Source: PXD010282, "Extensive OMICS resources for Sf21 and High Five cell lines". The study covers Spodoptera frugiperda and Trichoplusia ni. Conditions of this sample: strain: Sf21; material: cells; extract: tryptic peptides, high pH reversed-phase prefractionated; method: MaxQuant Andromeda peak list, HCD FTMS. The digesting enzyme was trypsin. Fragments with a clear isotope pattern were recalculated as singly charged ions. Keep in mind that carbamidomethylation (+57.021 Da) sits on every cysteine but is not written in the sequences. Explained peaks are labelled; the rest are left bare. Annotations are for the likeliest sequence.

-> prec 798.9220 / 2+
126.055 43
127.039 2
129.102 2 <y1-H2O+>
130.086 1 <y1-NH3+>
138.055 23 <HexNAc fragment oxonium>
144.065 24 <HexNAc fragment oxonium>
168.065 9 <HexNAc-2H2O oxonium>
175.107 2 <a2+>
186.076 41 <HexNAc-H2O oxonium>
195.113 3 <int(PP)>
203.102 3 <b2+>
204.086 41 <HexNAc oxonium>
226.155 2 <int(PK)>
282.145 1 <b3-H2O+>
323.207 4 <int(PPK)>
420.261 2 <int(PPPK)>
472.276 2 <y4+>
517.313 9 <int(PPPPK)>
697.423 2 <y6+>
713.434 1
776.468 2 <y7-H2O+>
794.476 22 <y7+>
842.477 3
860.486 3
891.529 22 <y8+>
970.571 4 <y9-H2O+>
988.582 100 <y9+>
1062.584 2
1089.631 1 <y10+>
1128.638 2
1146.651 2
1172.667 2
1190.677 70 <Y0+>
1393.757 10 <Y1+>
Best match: TTPPPPKPVEK, carrying O-linked sugar of composition HexNAc2 (+406.159 Da) at an undetermined site (90%)
Precursor neutral mass: 1595.829 Da